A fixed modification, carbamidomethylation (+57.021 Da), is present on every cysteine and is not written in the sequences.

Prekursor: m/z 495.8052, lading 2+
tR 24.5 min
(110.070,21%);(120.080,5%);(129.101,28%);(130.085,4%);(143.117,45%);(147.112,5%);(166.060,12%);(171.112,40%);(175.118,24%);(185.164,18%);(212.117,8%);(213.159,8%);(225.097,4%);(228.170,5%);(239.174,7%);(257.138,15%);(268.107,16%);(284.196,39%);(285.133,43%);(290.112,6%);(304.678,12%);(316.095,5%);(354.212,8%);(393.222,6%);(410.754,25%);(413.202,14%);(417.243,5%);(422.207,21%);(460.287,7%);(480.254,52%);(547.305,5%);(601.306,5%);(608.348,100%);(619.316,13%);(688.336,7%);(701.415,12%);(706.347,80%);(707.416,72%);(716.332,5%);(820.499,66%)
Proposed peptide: AVLVKSFAR, firm, 99%
PTMs: none
Calculated mass: 989.6022 Da
Error: -6.4 ppm
Share of listed intensity explained: 61%
Bond coverage: 7 of 8
From protein: Aconitate hydratase A (Fjoh_1952, A5FII8)
Species: Flavobacterium johnsoniae
Neutral mass: 989.596 Da
Annotation:
120.080  immonium F
143.117  a2
171.112  b2
175.118  y1
185.164  int. VL-CO
213.159  int. VL
228.170  int. VK
284.196  b3
304.678  y5^2+
354.212  y6^2+
393.222  y3
410.754  y7^2+
460.287  y8^2+
480.254  y4
608.348  y5
707.416  y6
820.499  y7

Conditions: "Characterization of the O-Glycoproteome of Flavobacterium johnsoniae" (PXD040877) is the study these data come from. The sample under study is from Flavobacterium johnsoniae UW101. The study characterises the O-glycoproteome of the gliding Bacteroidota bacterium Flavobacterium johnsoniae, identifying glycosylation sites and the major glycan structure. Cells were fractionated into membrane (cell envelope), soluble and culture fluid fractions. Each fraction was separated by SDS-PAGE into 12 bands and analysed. Conditions of this sample: strain: UW101; material: soluble fraction; extract: SDS-PAGE gel bands, trypsin digest. Protein cleavage by trypsin. The instrument was Orbitrap Fusion Lumos.